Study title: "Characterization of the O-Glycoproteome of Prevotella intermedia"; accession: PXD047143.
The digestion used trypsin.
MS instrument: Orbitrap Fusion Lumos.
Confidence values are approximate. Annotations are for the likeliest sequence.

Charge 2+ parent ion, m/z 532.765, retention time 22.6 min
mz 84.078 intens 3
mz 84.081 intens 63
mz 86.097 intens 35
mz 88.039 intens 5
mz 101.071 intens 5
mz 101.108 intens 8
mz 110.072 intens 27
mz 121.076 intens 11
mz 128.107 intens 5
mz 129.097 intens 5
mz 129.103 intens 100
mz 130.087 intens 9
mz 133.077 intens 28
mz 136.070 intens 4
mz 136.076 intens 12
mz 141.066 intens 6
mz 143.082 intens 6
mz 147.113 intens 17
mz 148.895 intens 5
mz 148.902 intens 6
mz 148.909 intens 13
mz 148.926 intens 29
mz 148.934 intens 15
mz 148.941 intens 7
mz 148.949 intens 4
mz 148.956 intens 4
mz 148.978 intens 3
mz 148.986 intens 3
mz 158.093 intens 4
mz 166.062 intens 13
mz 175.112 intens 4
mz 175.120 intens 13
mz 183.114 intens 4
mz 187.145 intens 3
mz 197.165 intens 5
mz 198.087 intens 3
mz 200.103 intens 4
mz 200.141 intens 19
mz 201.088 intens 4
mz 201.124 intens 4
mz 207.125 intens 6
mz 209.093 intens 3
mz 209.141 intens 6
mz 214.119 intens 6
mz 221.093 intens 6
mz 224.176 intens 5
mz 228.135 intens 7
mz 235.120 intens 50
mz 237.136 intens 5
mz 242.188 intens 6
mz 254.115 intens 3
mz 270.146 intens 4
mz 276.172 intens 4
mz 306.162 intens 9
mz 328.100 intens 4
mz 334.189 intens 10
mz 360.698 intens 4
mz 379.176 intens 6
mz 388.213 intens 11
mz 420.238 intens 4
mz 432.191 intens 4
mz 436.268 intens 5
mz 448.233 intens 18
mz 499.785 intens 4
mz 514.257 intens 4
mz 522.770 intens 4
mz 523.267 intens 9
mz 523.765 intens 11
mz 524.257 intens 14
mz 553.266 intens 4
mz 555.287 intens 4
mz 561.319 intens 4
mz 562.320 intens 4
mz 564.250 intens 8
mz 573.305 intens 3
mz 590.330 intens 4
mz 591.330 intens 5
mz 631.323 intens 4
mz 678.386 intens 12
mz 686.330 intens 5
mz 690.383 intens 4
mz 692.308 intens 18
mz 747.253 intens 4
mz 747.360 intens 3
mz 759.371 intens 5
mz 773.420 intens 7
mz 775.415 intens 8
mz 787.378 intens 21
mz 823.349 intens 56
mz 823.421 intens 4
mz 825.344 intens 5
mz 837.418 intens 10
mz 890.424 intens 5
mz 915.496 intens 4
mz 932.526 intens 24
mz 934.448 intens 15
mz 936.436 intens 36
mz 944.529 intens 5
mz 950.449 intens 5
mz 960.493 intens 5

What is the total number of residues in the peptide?
The peptide has 8 residues.

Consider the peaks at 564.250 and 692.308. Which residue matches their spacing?
Peak-to-peak difference 128.058; matches glutamine (Q), residue mass 128.059.

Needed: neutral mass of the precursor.
The calculation (m/z − 1.00728) × 2 returns 1063.515 Da.

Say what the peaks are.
{"y1": 175.120, "y2": 306.162, "y4": 564.250, "y5": 692.308, "y6": 823.349, "y7": 936.436, "b2": 242.188, "b6": 759.371, "b7": 890.424, "y1-NH3": 158.093, "b2-H2O": 224.176, "a1": 101.108, "precursor-H2O++": 523.765, "precursor-NH3++": 524.257, "K-NH3 immonium": 84.081, "L/I immonium": 86.097, "Q immonium": 101.071}

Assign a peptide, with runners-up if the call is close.
KLMQEEMR
Probability correct: 0.99
Not ruled out: none